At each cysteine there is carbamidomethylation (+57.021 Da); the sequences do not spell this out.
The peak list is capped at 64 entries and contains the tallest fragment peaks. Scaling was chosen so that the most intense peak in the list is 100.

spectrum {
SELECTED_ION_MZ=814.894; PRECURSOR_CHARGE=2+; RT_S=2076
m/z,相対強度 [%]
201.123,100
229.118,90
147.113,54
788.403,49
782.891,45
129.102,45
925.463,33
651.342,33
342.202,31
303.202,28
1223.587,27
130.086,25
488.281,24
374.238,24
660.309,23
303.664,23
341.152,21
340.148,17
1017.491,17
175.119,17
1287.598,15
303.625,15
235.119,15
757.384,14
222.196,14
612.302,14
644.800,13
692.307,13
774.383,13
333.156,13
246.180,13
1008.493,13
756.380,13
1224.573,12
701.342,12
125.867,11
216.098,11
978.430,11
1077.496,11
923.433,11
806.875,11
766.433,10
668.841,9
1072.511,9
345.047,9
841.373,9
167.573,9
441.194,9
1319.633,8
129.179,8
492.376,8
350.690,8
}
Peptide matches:
1. DLLSQM(+15.99)HHYNAGVK	almost certain, 99%
PTMs: oxidation on M6
Theoretical neutral mass: 1627.7777 Da
Matched intensity: 63%
Bonds covered: 11 of 13
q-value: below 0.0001
Protein match: Testis-expressed protein 10 (TEX10, Q9NXF1)
Precursor neutral mass: 1627.773 Da
Residues the ladder does not order: S4-M6
Assigned peaks:
129.102 → y1-H2O
130.086 → y1-NH3
147.113 → y1
201.123 → a2
216.098 → internal SQ
229.118 → b2
246.180 → y2
303.202 → y3
342.202 → b3
374.238 → y4
488.281 → y5
651.342 → y6
692.307 → b12 2+
757.384 → y13 2+
782.891 → p-CH4SO 2+
788.403 → y7
925.463 → y8
1008.493 → y9-CH4SO
1223.587 → y11-CH4SO
1287.598 → y11

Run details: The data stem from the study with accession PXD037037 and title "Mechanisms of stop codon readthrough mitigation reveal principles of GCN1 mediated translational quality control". The study's record names Caenorhabditis elegans and Homo sapiens. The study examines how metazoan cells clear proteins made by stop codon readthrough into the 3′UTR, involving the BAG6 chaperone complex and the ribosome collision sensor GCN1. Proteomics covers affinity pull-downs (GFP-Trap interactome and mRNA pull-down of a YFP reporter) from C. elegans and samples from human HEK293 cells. Digestion was done with trypsin. How were the spectra acquired? On Q Exactive HF, using HCD.